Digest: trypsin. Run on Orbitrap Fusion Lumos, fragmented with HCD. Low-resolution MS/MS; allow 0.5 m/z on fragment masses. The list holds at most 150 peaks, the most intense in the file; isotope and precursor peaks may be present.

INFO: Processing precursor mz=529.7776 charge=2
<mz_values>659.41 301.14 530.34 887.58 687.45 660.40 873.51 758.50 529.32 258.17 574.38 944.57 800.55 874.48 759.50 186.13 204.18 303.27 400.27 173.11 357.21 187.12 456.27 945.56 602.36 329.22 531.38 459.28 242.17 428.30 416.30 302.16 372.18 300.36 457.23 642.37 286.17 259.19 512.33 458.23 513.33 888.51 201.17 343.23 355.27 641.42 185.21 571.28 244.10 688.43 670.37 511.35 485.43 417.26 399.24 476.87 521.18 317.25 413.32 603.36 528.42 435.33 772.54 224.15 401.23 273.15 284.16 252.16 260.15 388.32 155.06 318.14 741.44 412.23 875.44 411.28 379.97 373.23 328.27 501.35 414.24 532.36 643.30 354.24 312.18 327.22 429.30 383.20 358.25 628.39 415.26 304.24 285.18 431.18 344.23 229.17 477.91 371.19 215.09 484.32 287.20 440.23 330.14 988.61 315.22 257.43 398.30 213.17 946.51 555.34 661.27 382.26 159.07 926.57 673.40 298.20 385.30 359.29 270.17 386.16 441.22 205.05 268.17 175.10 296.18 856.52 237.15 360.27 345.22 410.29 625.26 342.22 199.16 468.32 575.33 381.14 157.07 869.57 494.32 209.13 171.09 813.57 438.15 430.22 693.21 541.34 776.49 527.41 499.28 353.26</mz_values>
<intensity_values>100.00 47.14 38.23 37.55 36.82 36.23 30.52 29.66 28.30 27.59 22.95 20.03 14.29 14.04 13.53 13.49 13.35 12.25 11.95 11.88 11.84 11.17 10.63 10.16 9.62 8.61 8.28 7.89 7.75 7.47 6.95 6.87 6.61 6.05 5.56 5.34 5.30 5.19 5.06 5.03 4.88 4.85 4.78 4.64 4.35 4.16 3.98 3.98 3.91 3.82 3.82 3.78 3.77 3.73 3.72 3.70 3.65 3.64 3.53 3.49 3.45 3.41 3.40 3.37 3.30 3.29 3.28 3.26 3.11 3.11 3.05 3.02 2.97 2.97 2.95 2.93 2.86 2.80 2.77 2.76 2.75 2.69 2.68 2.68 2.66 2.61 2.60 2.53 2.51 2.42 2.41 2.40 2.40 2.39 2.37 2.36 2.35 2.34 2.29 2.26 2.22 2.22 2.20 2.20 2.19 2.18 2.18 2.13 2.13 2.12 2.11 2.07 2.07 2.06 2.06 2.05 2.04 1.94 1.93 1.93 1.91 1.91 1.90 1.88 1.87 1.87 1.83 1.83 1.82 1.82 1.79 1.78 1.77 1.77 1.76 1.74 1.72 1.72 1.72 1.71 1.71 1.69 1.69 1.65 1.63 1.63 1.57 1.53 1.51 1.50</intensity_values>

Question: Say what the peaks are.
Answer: 204.18 y_2, 303.27 y_3, 416.30 y_4, 602.36 y_6, 659.41 y_7, 758.50 y_8, 873.51 y_9, 944.57 y_10, 186.13 b_2, 301.14 b_3, 400.27 b_4, 286.17 y_3-NH3, 398.30 y_4-H2O, 641.42 y_7-H2O, 642.37 y_7-NH3, 741.44 y_8-NH3, 926.57 y_10-H2O, 382.26 b_4-H2O, 273.15 a_3, 372.18 a_4, 401.23 b_4 M+1, 603.36 y_6 M+1, 660.40 y_7 M+1, 759.50 y_8 M+1, 874.48 y_9 M+1, 945.56 y_10 M+1

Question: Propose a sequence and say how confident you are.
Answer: (+43.01)-AADVGADLVGK
Match confidence: high, 85%

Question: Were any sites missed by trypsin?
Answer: Count: 0.